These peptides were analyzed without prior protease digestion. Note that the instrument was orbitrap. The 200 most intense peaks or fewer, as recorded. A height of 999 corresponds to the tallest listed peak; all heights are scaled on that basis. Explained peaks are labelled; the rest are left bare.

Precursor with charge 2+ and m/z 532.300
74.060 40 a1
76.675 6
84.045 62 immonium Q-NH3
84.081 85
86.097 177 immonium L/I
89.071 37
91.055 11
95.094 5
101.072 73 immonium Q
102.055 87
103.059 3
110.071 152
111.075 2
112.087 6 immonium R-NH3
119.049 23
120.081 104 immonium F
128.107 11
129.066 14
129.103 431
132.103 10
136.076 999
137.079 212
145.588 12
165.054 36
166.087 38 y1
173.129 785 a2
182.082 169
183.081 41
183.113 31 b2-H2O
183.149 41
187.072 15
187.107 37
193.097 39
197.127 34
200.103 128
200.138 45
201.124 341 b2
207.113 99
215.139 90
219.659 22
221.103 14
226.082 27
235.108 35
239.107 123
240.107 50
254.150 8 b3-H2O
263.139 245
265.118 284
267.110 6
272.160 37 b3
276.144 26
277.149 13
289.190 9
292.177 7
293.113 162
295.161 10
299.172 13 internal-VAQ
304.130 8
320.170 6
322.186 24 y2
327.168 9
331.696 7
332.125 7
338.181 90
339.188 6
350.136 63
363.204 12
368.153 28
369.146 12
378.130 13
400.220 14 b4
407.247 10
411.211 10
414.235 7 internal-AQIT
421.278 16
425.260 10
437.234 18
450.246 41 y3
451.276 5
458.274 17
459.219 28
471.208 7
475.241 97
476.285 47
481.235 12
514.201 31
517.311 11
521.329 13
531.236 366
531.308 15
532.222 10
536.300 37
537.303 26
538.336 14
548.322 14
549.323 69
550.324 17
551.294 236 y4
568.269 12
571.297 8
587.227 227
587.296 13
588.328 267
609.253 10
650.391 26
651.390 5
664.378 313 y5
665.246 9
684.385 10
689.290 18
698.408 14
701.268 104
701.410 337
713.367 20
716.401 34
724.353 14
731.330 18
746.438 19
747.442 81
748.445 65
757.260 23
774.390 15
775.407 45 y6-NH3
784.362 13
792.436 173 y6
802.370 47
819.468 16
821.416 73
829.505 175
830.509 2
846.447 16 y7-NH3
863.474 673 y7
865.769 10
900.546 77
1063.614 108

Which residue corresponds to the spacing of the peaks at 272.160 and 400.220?
The observed gap, 128.060, agrees with the residue mass of glutamine (Q), 128.059.

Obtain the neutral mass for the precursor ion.
1062.585 Da, the result of (m/z minus 1.00728) times 2.

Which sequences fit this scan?
TVAQITQRF
Reliability: 99%